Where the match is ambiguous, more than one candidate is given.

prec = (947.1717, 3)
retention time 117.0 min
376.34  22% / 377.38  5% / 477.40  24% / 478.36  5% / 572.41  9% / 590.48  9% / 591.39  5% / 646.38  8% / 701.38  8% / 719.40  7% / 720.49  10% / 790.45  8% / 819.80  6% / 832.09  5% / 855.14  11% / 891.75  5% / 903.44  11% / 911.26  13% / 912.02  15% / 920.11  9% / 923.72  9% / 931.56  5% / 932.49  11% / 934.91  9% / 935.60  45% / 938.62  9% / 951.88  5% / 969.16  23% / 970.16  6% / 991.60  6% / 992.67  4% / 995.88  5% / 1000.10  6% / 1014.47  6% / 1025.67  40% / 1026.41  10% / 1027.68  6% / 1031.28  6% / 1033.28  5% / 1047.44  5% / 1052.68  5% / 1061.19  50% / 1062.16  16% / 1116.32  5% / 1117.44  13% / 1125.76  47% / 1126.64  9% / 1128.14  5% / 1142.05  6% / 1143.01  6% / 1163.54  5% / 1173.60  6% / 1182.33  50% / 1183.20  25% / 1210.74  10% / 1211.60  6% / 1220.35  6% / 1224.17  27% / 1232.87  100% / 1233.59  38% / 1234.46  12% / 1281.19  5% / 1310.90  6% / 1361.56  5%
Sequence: (ac)-AANSQGNFDGK(tmt)FEALDLAELTK(tmt)
Match confidence: secure, 99%
Could also be: none
Chemical formula: C120[13C]8H201N29[15N]2O41; Backbone bonds with an ion: 9 of 21; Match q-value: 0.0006; Protein: FUN14 domain-containing protein 2 (Fundc2, Q9D6K8); Organism: Mus musculus; Precursor neutral mass: 2838.493 Da; Stretches of unproven order: A1-K11, F12-A14
Identified fragments: y(1)+ (376.34), y(1)+ isotope (377.38), y(2)+ (477.40), y(2)+ isotope (478.36), y(3)-H2O+ (572.41), y(3)+ (590.48), y(5)+ (790.45), b(14)++ (855.14), y(6)+ (903.44), b(15)++ (911.26), b(16)++ (969.16), b(17)++ (1025.67), b(18)++ (1061.19), b(19)++ (1125.76), b(20)++ (1182.33), b(21)++ (1232.87), b(11)+ (1361.56)

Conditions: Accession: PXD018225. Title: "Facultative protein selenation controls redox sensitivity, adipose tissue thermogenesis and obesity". The biological source of the sample is Mus musculus. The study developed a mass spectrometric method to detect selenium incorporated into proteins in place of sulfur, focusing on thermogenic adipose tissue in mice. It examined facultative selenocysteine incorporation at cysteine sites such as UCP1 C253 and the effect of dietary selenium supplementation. Protease for the digest: trypsin. Which instrument and fragmentation? LTQ Orbitrap Velos and CID. Fragment m/z values are accurate only to about 0.5.